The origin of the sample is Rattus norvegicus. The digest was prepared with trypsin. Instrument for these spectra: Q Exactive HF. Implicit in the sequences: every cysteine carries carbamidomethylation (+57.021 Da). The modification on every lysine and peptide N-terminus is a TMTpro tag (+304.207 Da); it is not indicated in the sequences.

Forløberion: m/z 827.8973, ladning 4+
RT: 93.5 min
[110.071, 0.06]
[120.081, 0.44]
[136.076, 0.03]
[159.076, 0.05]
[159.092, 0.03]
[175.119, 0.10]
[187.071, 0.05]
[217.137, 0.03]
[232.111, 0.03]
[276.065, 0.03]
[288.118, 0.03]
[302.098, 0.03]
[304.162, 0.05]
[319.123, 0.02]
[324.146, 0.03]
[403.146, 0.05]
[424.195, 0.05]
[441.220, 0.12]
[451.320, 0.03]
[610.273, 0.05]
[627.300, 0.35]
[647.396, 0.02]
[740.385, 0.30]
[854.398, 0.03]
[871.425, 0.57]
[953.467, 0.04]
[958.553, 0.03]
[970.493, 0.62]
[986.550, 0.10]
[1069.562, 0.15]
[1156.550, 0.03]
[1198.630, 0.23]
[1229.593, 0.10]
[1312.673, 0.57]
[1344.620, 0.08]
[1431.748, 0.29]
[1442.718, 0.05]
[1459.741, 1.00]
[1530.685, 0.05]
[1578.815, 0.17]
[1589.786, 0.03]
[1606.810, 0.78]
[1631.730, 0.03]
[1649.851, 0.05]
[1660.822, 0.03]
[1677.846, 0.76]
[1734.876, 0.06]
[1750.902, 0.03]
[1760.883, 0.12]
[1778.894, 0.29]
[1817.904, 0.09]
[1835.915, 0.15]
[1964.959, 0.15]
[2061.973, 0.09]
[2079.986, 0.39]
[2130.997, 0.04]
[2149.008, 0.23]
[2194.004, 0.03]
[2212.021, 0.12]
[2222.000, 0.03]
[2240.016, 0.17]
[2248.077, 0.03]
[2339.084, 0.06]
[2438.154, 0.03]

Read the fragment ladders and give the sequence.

Precursor (4+) at m/z 827.8973: neutral mass 3307.560 Da.

y series, reading in from the C-terminus, initial value water plus a proton (19.018):
y1 175.119: +156.101 = R
y2 304.162: +129.043 = E
y3 441.220: +137.058 = H
y4 627.300: +186.080 = W
y5 740.385: +113.085 = L/I
y6 871.425: +131.040 = M
y7 970.493: +99.068 = V
y8 1069.562: +99.069 = V
y9 1229.593: +160.031 = C(+57.02)
y10 1344.620: +115.027 = D
y(n) 1530.685: +186.065 = a gap that fits W, or A + D, or E + G (order open)
y(n) 1631.730: +101.045 = T
Whole peptide (MH+) minus the last y ion: 1676.84 = an open gap

b ladder, read from the N-terminal end, beginning with a proton (1.007):
b2 647.396: +646.389 = a gap that fits R + W, after taking off the terminal +304.21 (order open)
b(n) 986.550: +339.154 = an open gap
b(n) 1198.630: +212.080 = a gap that fits D + P (order open)
b(n) 1312.673: +114.043 = N
b(n) 1459.741: +147.068 = F
b(n) 1606.810: +147.069 = F
b(n) 1677.846: +71.036 = A
b(n) 1778.894: +101.048 = T
b(n) 1835.915: +57.021 = G
b(n) 1964.959: +129.044 = E
b(n) 2079.986: +115.027 = D
b(n) 2240.016: +160.030 = C(+57.02)
b(n) 2339.084: +99.068 = V
b(n) 2438.154: +99.070 = V

What the steps support is <646.389><339.154><212.080>NFFATGEDCVVMLWHER; they leave the rest open. L stands for leucine or isoleucine, which have the same mass.

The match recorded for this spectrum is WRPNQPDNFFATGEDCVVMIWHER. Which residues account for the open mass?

The gap of 646.389 is [TMTpro]-WR, calculated 646.388.
The gap of 339.154 is PNQ, calculated 339.154.
The gap of 212.080 is PD, calculated 212.080.
Calculated mass 3307.562 Da; observed 3307.560 Da.

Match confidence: good
Peaks accounted for: imm(H) (110.071), imm(F) (120.081), int TG (159.076), imm(W) (159.092), y1 (175.119), int GE (187.071), int DC (276.065), int TGE (288.118), int GED (302.098), y2 (304.162), int WH (324.146), int TGED (403.146), y3-NH3 (424.195), y3 (441.220), y4-NH3 (610.273), y4 (627.300), b2 (647.396), y5 (740.385), y6-NH3 (854.398), y6 (871.425), y7-NH3 (953.467), a5 (958.553), y7 (970.493), b5 (986.550), y8 (1069.562), b7 (1198.630), y9 (1229.593), b8 (1312.673), y10 (1344.620), a9 (1431.748), b9-NH3 (1442.718), b9 (1459.741), y12 (1530.685), a10 (1578.815), b10-NH3 (1589.786), b10 (1606.810), y13 (1631.730), a11 (1649.851), b11-NH3 (1660.822), b11 (1677.846), a12 (1750.902), b12-H2O (1760.883), b12 (1778.894), b13-H2O (1817.904), b13 (1835.915), b14 (1964.959), b15-H2O (2061.973), b15 (2079.986), a16 (2212.021), b16-H2O (2222.000), b16 (2240.016), b17 (2339.084), b18 (2438.154)